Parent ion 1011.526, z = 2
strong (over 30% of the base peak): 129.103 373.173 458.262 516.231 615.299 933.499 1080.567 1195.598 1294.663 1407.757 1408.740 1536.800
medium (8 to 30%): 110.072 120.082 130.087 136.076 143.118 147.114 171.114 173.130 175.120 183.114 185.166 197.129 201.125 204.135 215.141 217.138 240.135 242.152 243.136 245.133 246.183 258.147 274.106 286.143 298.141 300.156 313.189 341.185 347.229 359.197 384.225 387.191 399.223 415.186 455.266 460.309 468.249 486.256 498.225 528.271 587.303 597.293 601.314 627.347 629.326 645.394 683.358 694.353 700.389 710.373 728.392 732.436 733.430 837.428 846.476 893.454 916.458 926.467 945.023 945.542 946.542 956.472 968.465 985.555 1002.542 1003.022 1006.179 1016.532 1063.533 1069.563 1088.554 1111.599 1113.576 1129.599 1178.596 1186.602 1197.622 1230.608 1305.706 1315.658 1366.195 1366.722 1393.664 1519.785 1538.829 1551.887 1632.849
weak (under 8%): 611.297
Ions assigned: Imm-F (120.082), y1-H2O (129.103), y1-NH3 (130.087), int GI-CO (143.118), y1 (147.114), int GI (171.114), a2 (173.130), b2-H2O (183.114), int IT-H2O (197.129), b2 (201.125), int IT (215.141), int QI (242.152), int IE (243.136), y2 (246.183), int TDG (274.106), int DGI (286.143), b3-H2O (298.141), int GIE (300.156), y3 (347.229), b4 (373.173), int TDGI (387.191), int DGIE (415.186), a5 (458.262), y4 (460.309), b5-H2O (468.249), b5 (486.256), a6 (587.303), b6-H2O (597.293), b6 (615.299), y6 (645.394), a7 (700.389), b7-H2O (710.373), b7 (728.392), y7 (732.436), y8 (846.476), y9-NH3 (916.458), y9 (933.499), prec-NH3^2 (1003.022), y10-NH3 (1063.533), y10 (1080.567), y11 (1195.598), y12 (1294.663), y13 (1407.757), y14-NH3 (1519.785), y14 (1536.800), y15-NH3 (1632.849)
Suggested sequence: VTDGIEIVDFSNSGQITVK - near certain, 99%
Modifications: none
Monoisotopic mass: 2021.0317 Da
Share of listed intensity explained: 63%
Protein: UPF0288 protein MMP0154 (MMP0154, Q6M0W4)
Position in protein: 286-304
Taxon: Methanococcus maripaludis
Residues the ladder does not order: V1-T2, D3-G4, G14-Q15

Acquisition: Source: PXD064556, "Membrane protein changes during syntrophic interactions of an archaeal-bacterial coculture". The study's record names Nitratidesulfovibrio vulgaris str. Hildenborough and Methanococcus maripaludis S2. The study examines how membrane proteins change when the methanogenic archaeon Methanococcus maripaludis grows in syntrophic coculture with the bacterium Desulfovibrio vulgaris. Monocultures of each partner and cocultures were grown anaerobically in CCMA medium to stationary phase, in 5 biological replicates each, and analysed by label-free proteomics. Recorded for this sample: treatment: monoculture; material: whole cells; medium: CCMA medium, anaerobic, 37 °C; time: stationary phase. Proteins were subjected to digestion with trypsin. Instrument: Orbitrap Exploris 480, HCD.